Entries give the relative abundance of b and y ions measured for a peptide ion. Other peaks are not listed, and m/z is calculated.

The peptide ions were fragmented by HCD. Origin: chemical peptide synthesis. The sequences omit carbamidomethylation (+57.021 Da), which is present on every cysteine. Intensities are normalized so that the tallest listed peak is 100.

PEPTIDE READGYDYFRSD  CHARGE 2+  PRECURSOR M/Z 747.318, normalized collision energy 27
472.2150 100 b4
687.3097 67 y5
807.3268 67 b7
1022.4214 67 y8

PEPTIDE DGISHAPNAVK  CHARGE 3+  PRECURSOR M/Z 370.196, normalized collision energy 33
147.1128 100 y1
159.1128 6 y3²⁺
173.0557 23 b2
216.1343 1 y4²⁺
246.1812 28 y2
255.6190 14 b5²⁺
264.6606 10 y5²⁺
286.1397 3 b3
317.2183 24 y3
368.7086 47 y7²⁺
412.2247 58 y8²⁺
431.2613 20 y4
468.7667 4 y9²⁺
497.2774 17 y10²⁺
510.2307 14 b5
528.3140 99 y5
581.2678 15 b6
599.3511 86 y6
736.4100 11 y7
792.3635 5 b8
823.4421 13 y8
863.4006 2 b9

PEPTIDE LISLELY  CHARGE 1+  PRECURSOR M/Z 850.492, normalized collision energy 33
182.0812 33 y1
227.1754 80 b2
295.1652 36 y2
314.2074 100 b3
424.2078 6 y3
427.2915 22 b4
556.3341 65 b5
669.4182 6 b6

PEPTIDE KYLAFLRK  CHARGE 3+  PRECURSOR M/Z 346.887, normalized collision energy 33
147.1128 3 y1
208.6526 2 y3²⁺
282.1868 9 y4²⁺
292.1656 4 b2
303.2139 21 y2
317.7054 5 y5²⁺
374.2474 7 y6²⁺
405.2496 9 b3
416.2980 62 y3
455.7791 4 y7²⁺
476.2867 10 b4
563.3664 56 y4
634.4035 100 y5
747.4875 26 y6

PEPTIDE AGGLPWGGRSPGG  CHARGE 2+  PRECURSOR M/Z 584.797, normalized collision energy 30
186.0873 14 b3
230.1135 3 y3
299.1714 8 b4
387.1881 2 y8²⁺
396.2242 3 b5
435.7145 100 y9²⁺
492.2565 2 y10²⁺
530.2681 4 y6
587.2896 28 y7
773.3689 16 y8
870.4217 70 y9
939.4796 1 b10

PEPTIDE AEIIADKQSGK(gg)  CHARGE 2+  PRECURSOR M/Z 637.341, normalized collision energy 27
201.0870 40 b2
261.1557 12 y1
314.1711 63 b3
318.1772 11 y2
405.2092 10 y3
424.2170 2 y7²⁺
427.2551 14 b4
480.7591 12 y8²⁺
498.2922 7 b5
533.2678 3 y4
537.3011 30 y9²⁺
601.8224 3 y10²⁺
613.3192 3 b6
661.3628 12 y5
741.4141 1 b7
776.3897 38 y6
847.4268 100 y7
869.4727 7 b8
956.5048 9 b9
960.5109 63 y8
1013.5262 7 b10
1073.5950 15 y9